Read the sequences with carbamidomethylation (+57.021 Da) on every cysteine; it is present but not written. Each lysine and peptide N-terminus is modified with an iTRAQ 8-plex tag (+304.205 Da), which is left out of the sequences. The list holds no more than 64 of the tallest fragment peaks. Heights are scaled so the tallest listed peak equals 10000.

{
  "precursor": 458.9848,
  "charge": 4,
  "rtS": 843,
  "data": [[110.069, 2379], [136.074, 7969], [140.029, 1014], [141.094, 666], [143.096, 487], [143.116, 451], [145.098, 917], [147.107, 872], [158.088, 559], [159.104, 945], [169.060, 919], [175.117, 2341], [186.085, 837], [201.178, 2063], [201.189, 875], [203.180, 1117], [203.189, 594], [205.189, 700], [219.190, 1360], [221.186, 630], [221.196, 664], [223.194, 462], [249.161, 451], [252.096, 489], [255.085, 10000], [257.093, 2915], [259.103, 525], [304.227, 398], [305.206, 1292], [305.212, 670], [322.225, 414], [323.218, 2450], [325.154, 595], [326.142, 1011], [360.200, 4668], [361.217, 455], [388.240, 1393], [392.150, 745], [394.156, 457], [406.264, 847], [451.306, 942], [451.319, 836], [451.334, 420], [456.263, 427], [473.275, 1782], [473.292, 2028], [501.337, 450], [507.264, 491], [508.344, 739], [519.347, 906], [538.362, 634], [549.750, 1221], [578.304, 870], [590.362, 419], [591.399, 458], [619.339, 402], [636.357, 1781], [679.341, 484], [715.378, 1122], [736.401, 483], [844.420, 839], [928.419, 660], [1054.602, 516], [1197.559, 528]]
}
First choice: DSAEVTYVSTDSVR
Confidence: 90%
Chemical formula: C70[13C]7H125N20[15N]O30
Calculated monoisotopic mass: 1831.9106 Da
Matched intensity: 16%
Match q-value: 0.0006
Precursor neutral mass: 1831.910 Da
Order taken from the database: D1-S2, E4-D11, S12-V13
Fragment annotation:
136.074  Imm-Y
175.117  y1
305.212  whole tag
361.217  y3
507.264  b2
578.304  b3

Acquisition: The sample was sourced from Arachis hypogaea. The sample: run type: fraction series; material: shell; extract: high-pH reversed-phase peptide fraction; itraq channels: mixed treatment conditions. Digestion protease: trypsin. The measurements were made on TripleTOF 5600.